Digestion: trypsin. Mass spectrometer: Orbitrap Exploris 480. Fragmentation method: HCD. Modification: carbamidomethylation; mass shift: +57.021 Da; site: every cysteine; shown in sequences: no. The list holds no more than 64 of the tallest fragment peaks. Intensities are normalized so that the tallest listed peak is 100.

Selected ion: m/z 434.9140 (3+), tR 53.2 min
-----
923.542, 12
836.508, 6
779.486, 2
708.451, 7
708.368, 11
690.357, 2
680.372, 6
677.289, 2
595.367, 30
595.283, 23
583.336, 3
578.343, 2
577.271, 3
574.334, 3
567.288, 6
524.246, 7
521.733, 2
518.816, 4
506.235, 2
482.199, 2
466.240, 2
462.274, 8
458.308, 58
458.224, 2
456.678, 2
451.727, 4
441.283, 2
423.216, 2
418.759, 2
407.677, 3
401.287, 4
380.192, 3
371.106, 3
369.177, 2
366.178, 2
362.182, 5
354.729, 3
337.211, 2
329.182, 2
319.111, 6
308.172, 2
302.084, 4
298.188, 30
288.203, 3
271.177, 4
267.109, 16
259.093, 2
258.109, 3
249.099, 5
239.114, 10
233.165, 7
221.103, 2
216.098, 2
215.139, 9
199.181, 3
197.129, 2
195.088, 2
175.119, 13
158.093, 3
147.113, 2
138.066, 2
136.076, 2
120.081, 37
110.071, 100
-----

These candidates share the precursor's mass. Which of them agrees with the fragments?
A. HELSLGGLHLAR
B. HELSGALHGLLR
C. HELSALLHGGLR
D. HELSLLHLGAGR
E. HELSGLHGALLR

Answer: B
b and y ions that find a matching peak: 9 for A, 22 for B, 10 for C, 9 for D and 14 for E.

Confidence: 99%
Peak annotations:
ion	m/z
imm. H	110.071
y(4)	458.308
y(5)	595.367
y(5) 2+	298.188
b(6)	595.283
b(2)	267.109
y(1)	175.119
y(9)	923.542
b(7)	708.368
a(2)	239.114
y(9) 2+	462.274
b(5)	524.246
y(6)	708.451
y(8)	836.508
a(6)	567.288
a(7)	680.372
b(3)-H2O	362.182
b(2)-H2O	249.099
y(10) 2+	518.816
y(3)	401.287
y(2)-NH3	271.177
b(9) 2+	451.727
b(6)-H2O	577.271
y(6) 2+	354.729
y(2)	288.203
b(3)	380.192
y(11) 2+	583.336
y(1)-NH3	158.093
y(11)-H2O 2+	574.334
b(5)-H2O	506.235
y(8) 2+	418.759
y(7)	779.486
b(8) 2+	423.216
int. HG	195.088
y(4)-NH3	441.283
int. LHG	308.172
int. SGA	216.098
int. LSGA	329.182
b(7)-H2O	690.357
y(5)-NH3	578.343